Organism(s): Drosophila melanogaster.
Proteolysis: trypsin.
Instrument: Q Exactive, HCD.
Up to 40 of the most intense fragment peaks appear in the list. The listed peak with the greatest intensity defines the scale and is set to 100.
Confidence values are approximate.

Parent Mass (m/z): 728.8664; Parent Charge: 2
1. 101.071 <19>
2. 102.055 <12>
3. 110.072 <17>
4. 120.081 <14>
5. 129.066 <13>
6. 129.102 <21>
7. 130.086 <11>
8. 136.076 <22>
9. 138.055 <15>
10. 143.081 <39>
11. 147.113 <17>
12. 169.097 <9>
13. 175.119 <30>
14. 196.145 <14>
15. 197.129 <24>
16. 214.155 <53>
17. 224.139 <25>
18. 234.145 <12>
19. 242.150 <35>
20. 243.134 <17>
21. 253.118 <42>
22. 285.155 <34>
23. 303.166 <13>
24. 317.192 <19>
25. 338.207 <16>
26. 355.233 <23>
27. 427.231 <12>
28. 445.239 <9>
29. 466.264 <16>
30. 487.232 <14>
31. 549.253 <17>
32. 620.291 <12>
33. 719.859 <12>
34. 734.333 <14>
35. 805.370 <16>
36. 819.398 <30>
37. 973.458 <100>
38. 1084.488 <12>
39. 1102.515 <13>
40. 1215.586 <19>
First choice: QLLEPAANAGEESK
Probability: 99%
Cleavages seen: 9 of 13
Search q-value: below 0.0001
Protein match: LD45607p (CG31879, Q7KTG0)
Position in protein: 550-563
Fragment matches: 973.458 [y10] | 214.155 [a2] | 143.081 [internal-AA] | 242.150 [b2] | 224.139 [b2-18] | 355.233 [b3] | 129.102 [y1-18] | 101.071 [a1] | 1215.586 [y12] | 549.253 [y5] | 147.113 [y1] | 243.134 [internal-LE] | 338.207 [b3-17] | 805.370 [y8] | 466.264 [b4-18] | 734.333 [y7] | 487.232 [y10^2] | 129.066 [internal-AG] | 234.145 [y2] | 102.055 [immonium E] | 1084.488 [y11-18] | 719.859 [precursor-18^2] | 620.291 [y6] | 130.086 [y1-17] | 169.097 [internal-PA]